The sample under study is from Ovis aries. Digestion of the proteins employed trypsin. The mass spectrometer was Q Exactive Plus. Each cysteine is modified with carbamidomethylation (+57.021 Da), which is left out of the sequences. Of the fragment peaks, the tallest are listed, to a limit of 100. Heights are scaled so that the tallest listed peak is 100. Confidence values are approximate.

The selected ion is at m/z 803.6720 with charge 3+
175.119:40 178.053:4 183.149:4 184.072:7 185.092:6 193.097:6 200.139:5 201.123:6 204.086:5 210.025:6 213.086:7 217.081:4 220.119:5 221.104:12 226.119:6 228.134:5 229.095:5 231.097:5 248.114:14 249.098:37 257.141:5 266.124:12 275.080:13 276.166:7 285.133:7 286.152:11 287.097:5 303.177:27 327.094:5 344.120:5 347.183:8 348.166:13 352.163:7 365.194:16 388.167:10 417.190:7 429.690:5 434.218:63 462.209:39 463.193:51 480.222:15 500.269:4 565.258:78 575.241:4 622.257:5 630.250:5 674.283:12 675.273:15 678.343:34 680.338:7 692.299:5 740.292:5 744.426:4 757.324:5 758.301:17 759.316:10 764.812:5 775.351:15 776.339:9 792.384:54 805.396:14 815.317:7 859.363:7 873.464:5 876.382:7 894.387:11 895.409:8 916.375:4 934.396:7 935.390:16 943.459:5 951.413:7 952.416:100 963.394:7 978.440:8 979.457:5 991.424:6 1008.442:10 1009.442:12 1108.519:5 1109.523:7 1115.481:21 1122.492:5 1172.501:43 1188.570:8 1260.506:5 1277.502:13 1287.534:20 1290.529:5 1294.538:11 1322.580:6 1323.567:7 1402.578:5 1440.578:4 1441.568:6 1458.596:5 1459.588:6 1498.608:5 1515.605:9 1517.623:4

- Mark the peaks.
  [(175.12, "y1 +R"), (303.18, "y2 +Q"), (434.22, "y3 +M"), (565.26, "y4 +M"), (678.34, "y5 +L"), (792.38, "y6 +N"), (952.42, "y7 +C"), (1115.48, "y8 +Y"), (1172.50, "y9 +G"), (1287.53, "y10 +D"), (1458.60, "y12 +GN"), (1515.61, "y13 +G"), (758.30, "y13++"), (859.36, "y15++ +TT"), (266.12, "b2 +QH"), (365.19, "b3 +V"), (480.22, "b4 +D"), (692.30, "b6 +PD"), (894.39, "b8 +TT"), (951.41, "b9 +G"), (1008.44, "b10 +G"), (1122.49, "b11 +N"), (1294.54, "b13 +DG"), (286.15, "y2-NH3"), (417.19, "y3-NH3"), (935.39, "y7-NH3"), (1441.57, "y12-NH3"), (1498.61, "y13-NH3"), (248.11, "b2-H2O"), (249.10, "b2-NH3"), (347.18, "b3-H2O"), (348.17, "b3-NH3"), (462.21, "b4-H2O"), (463.19, "b4-NH3"), (674.28, "b6-H2O"), (675.27, "b6-NH3"), (388.17, "b7-H2O++"), (876.38, "b8-H2O"), (934.40, "b9-NH3"), (991.42, "b10-NH3"), (1277.50, "b13-NH3"), (1440.58, "b14-NH3"), (185.09, "int(DP-CO)"), (200.14, "int(NL-CO)"), (213.09, "int(DP)"), (217.08, "int(DT)"), (228.13, "int(NL)"), (229.10, "int(GGN)"), (275.08, "int(CN)"), (287.10, "int(GND)"), (344.12, "int(GGND)"), (352.16, "int(HVD)"), (1009.44, "b10 iso1"), (1459.59, "y12 iso1")]

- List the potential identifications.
  QHVDPDTTGGNDGYCNLMMQR (0.99)

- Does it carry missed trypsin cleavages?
  No missed cleavages.

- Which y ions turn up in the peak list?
  y1, y2, y3, y4, y5, y6, y7, y8, y9, y10, y12, y13 and y15.

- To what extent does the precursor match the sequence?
  The calculated m/z comes out at 803.6721, for an error of -0.1 ppm.

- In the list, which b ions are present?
  b2, b3, b4, b6, b8, b9, b10, b11 and b13.